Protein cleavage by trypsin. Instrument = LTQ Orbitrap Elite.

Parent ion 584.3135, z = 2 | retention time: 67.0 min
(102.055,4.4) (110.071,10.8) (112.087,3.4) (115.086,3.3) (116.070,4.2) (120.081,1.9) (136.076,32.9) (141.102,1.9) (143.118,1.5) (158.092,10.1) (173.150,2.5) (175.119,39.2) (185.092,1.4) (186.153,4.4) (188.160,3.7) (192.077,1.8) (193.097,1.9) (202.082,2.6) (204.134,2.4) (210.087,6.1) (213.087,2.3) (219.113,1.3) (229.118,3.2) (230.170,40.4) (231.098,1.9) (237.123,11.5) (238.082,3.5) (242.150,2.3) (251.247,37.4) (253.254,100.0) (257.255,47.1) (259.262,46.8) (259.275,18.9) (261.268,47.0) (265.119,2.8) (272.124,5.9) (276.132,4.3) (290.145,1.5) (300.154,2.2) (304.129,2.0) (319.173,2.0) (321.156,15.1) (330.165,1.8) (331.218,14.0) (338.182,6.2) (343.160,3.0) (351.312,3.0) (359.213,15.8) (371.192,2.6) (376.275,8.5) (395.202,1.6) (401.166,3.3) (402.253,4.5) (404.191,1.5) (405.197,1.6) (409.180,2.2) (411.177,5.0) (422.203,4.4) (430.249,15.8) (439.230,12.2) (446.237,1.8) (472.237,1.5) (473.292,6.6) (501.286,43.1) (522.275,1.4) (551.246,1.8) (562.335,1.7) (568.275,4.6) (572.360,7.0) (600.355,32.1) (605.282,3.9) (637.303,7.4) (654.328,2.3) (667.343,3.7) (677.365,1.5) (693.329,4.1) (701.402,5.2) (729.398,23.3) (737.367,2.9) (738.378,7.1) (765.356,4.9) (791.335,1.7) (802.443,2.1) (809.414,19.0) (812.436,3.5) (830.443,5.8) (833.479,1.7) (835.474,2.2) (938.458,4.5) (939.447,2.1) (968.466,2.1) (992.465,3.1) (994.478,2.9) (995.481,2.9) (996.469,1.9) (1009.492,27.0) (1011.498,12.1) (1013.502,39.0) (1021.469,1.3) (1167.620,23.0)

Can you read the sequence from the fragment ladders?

The neutral mass of the precursor (m/z 584.3135, 2+) is 1166.612 Da.

y ions, from the C-terminus, starting at water plus a proton (19.018):
y1 175.119: +156.101 = R
y2 338.182: +163.063 = Y
y3 439.230: +101.048 = T
y4 568.275: +129.045 = E
y5 667.343: +99.068 = V
y6 738.378: +71.035 = A
y7 809.414: +71.036 = A
From: last y ion; to: whole peptide (MH+); difference: 358.21 = E with the terminal +229.16

Reading the b ions from the N-terminus, with a proton (1.007) as the start:
b1 359.213: +358.206 = E with the terminal +229.16
b2 430.249: +71.036 = A
b3 501.286: +71.037 = A
b4 600.355: +99.069 = V
b5 729.398: +129.043 = E
b6 830.443: +101.045 = T
Step from the final b ion to the whole peptide (MH+ - H2O): 319.17 = a gap (could be R + Y, in either order)

Calculated mass 1166.613 Da; matched peptide (+229.16)-EAAVETYR.

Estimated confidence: 0.99
Labelled peaks: imm. E 102.055, imm. R-NH3 112.087, imm. Y 136.076, y1-NH3 158.092, y1 175.119, whole tag 230.170, internal AAV 242.150, internal AVE 300.154, y2-NH3 321.156, internal VET 330.165, a1 331.218, y2 338.182, b1 359.213, internal AAVE 371.192, a2 402.253, y3-NH3 422.203, b2 430.249, y3 439.230, a3 473.292, b3 501.286, y4-NH3 551.246, y4 568.275, a4 572.360, b4 600.355, y5 667.343, a5 701.402, b5 729.398, y6 738.378, y7 809.414, b6-H2O 812.436, b6 830.443, precursor 1167.620